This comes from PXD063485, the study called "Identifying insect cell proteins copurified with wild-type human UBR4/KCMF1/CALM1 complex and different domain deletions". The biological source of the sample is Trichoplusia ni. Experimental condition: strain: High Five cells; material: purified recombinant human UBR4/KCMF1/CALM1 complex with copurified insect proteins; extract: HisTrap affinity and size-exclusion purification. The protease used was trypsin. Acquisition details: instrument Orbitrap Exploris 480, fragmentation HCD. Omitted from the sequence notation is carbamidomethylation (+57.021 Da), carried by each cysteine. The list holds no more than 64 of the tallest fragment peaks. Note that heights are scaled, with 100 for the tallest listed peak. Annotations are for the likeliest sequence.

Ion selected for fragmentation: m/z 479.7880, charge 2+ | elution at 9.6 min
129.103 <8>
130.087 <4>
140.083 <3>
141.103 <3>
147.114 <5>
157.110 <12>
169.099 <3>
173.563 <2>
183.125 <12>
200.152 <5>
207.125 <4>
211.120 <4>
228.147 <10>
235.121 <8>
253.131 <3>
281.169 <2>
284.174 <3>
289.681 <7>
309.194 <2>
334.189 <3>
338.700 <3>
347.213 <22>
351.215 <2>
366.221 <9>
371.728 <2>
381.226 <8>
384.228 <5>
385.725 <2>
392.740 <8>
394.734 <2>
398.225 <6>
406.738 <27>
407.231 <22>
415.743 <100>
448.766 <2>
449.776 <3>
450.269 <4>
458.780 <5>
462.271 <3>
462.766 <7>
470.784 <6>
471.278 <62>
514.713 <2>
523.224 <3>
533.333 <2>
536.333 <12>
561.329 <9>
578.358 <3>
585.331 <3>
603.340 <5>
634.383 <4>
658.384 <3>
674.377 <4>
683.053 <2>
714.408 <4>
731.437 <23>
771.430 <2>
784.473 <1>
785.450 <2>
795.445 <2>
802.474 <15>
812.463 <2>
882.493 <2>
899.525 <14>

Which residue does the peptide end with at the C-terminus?
It is lysine (K).

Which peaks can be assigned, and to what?
  129.103 y1-H2O
  130.087 y1-NH3
  141.103 int(AP-CO)
  147.114 y1
  169.099 int(AP)
  200.152 a2
  207.125 int(PH-CO)
  211.120 b2-NH3
  228.147 b2
  235.121 int(PH)
  281.169 b5-NH3^2
  284.174 y2
  289.681 b5^2
  351.215 int(PPR)
  366.221 y6^2
  381.226 y3
  398.225 b7-NH3^2
  406.738 b7^2
  470.784 precursor-H2O^2
  471.278 precursor-NH3^2
  561.329 b5-NH3
  578.358 b5
  585.331 int(PPRPH)
  634.383 y5
  658.384 b6-NH3
  714.408 y6-NH3
  731.437 y6
  784.473 a7
  785.450 y7-NH3
  795.445 b7-NH3
  802.474 y7
  812.463 b7

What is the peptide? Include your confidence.
RAPPRPHK
Probability: 0.99

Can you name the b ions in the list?
b2, b5 and b7.

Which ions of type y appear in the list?
y1, y2, y3, y5, y6 and y7.

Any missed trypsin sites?
The peptide has 1, after R1.

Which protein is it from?
La-related protein 1-like (LOC113508673, A0A7E5X2W4), residues 110 to 117.